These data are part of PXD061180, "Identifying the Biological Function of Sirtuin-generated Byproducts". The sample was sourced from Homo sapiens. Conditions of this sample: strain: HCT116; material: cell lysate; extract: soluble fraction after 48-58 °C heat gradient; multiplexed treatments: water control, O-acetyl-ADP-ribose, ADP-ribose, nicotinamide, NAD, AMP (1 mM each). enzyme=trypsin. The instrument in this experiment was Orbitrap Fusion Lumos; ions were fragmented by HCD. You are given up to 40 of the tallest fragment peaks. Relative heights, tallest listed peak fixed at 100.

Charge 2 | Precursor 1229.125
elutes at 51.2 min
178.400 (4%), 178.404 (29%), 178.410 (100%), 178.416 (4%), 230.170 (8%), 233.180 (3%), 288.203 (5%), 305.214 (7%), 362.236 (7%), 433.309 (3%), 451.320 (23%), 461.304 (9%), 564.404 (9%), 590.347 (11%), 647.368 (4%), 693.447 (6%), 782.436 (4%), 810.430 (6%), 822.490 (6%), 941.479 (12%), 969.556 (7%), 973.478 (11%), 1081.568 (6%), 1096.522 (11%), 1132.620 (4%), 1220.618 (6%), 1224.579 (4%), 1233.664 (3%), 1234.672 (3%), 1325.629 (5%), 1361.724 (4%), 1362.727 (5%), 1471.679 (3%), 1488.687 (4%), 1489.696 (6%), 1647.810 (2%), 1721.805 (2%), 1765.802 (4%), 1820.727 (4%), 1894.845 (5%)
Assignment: [TMTpro]-GVEGYGNDQTYFEEIK[TMTpro]
Posterior probability: 0.99
Mods: a TMTpro tag on the N-terminus and a TMTpro tag on K16
Molecular formula: C98[13C]14H167N21[15N]4O36
Calculated mass: 2456.2357 Da
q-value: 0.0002
From protein: Transcription elongation factor SPT6 (SUPT6H, Q7KZ85)
Species: Homo sapiens
Neutral mass: 2456.235 Da
Residues the ladder does not order: G6-D8
Peak identities: 451.320 y1, 1096.522 b8, 590.347 b3, 461.304 b2, 564.404 y2, 969.556 y5, 305.214 intact tag, 362.236 b1, 1220.618 precursor-NH3 2+, 810.430 b5, 1489.696 b11 M+1, 693.447 y3, 822.490 y4, 1362.727 y8 M+1, 1325.629 b10, 647.368 b4, 1488.687 b11, 1132.620 y6, 1361.724 y8, 1224.579 b9, 782.436 a5, 433.309 a2, 1234.672 y7 M+1, 1233.664 y7, 1647.810 y11